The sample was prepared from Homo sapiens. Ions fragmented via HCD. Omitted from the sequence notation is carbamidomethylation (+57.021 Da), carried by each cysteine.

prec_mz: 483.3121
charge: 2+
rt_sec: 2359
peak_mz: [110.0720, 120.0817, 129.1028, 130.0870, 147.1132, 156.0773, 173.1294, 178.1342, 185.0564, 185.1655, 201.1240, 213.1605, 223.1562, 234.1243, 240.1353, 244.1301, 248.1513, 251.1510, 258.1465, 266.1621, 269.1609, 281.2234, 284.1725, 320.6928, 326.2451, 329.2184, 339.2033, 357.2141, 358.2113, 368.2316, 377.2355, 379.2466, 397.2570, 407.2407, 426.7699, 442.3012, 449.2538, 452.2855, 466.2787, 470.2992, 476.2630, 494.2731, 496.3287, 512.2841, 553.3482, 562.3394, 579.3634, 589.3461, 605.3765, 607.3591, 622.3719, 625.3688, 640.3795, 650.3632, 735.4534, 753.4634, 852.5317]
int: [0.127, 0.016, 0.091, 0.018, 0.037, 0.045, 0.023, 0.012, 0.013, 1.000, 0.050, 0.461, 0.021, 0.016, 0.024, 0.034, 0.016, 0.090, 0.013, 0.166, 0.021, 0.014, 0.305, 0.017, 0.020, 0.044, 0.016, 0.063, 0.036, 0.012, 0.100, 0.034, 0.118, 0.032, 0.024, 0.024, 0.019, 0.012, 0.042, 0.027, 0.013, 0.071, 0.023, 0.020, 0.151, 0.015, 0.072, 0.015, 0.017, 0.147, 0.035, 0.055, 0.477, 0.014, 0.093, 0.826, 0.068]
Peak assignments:
m/z 147.1132: y1
m/z 284.1725: y2
m/z 397.2570: y3
m/z 496.3287: y4
m/z 553.3482: y5
m/z 640.3795: y6
m/z 320.6928: y6++
m/z 753.4634: y7
m/z 377.2355: y7++
m/z 852.5317: y8
m/z 426.7699: y8++
m/z 213.1605: b2
m/z 326.2451: b3
m/z 470.2992: b5
m/z 129.1028: y1-H2O
m/z 130.0870: y1-NH3
m/z 266.1621: y2-H2O
m/z 379.2466: y3-H2O
m/z 622.3719: y6-H2O
m/z 735.4534: y7-H2O
m/z 368.2316: y7-H2O++
m/z 452.2855: b5-H2O
m/z 185.1655: a2
m/z 442.3012: a5
m/z 173.1294: LS-CO internal
m/z 201.1240: LS internal
m/z 223.1562: LH-CO internal
m/z 240.1353: LSG-H2O internal
m/z 244.1301: SGV internal
m/z 251.1510: LH internal
m/z 258.1465: LSG internal
m/z 357.2141: VLSG internal
m/z 407.2407: GVLH internal
m/z 110.0720: imm H
Peptide: LVLSGVLHK
Est. probability: 0.99
Error: +2.8 ppm
Share of listed intensity explained: 86%
Source protein: Serpin B3 (SERPINB3, P29508)
Protein positions: 323-331
Order not fixed by the main ion series: none